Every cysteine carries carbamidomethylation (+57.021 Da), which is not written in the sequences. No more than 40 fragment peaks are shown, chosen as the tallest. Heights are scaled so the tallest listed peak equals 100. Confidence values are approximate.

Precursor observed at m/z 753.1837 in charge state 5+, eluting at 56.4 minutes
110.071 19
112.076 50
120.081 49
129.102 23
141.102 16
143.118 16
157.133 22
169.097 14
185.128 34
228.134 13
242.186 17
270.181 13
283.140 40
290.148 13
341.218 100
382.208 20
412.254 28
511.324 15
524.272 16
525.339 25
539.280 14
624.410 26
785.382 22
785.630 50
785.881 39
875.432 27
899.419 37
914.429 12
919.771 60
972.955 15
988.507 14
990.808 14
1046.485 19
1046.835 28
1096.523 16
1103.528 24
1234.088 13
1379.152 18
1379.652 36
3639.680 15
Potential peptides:
* LAK[Formyl]IAVPANVPGHFQVFFPAHSGFHQSYFTGFSK [tentative, 40%]
Neutral mass: 3760.882 Da
What each peak is:
341.22,b3
919.77,y24(3+)
120.08,imm. F
283.14,int PAN
899.42,y16(2+)
1379.65,y24(2+)+i
185.13,b2
1046.84,y28(3+)
412.25,int AK[Formyl]IA
624.41,b6
525.34,b5
129.10,y1-H2O
157.13,a2
382.21,int VPAN
1046.49,y18(2+)
110.07,imm. H
1379.15,y24(2+)
242.19,int K[Formyl]I-CO
141.10,int PA-CO
972.96,y17(2+)
539.28,y5
169.10,int PA
990.81,y26(3+)
228.13,int AK[Formyl]
270.18,int K[Formyl]I

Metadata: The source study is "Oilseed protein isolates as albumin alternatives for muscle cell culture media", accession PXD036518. The sample: organism: Brassica napus; material: rapeseed protein isolate; extract: alkaline extraction, acid precipitation, soluble at pH 7.2, ultrafiltration 3 kDa. The proteins underwent trypsin digestion. MS2 spectra: HCD, acquired on Orbitrap Exploris 480.